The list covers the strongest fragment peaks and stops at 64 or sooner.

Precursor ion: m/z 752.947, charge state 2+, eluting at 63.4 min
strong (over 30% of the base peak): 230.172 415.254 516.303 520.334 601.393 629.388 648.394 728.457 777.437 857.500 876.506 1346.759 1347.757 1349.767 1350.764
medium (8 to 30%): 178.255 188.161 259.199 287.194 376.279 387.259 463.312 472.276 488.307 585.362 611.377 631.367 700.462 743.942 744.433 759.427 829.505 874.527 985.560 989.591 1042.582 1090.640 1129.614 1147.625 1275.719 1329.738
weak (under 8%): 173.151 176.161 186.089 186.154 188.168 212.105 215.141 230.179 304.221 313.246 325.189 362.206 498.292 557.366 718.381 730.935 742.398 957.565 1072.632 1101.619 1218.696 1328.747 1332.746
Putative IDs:
1. [+229.1629]-GQTLVEQGSK[+229.1629] (very strong, 99%)
Molecular formula: C59[13C]8H115N15[15N]2O21; Theoretical neutral mass: 1503.8663 Da; Matched intensity: 75%; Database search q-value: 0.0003; Organism: Desulfitobacterium hafniense; Neutral mass: 1503.879 Da; Stretches of unproven order: none
Identified fragments: 186.09 = int. QG; 215.14 = int. TL; 230.17 = intact tag; 259.20 = a1; 287.19 = b1; 376.28 = y1; 387.26 = a2; 415.25 = b2; 463.31 = y2; 488.31 = a3; 498.29 = b3-H2O; 516.30 = b3; 520.33 = y3; 601.39 = a4; 611.38 = b4-H2O; 629.39 = b4; 631.37 = y4-NH3; 648.39 = y4; 700.46 = a5; 728.46 = b5; 743.94 = parent-H2O²⁺; 744.43 = parent-NH3²⁺; 759.43 = y5-H2O; 777.44 = y5; 829.51 = a6; 857.50 = b6; 876.51 = y6; 957.57 = a7; 985.56 = b7; 989.59 = y7; 1042.58 = b8; 1072.63 = y8-H2O; 1090.64 = y8; 1101.62 = a9; 1129.61 = b9; 1218.70 = y9

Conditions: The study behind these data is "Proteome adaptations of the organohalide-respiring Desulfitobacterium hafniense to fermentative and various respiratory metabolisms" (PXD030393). The sample comes from Desulfitobacterium hafniense DCB-2. Cell pellets sonicated, SDS-solubilised, FASP digestion with Lys-C/trypsin, TMT10plex labelling, pooled, OFF-Gel fractionation into 12 fractions; nano RP C18 LC on Orbitrap Fusion Lumos, top-speed DDA with HCD. Conditions of this sample: strain: DCB-2; material: cells; extract: OFF-Gel peptide fraction; fraction: 05. Enzymatic digestion was performed using trypsin. Data were collected with HCD fragmentation on Orbitrap Fusion Lumos.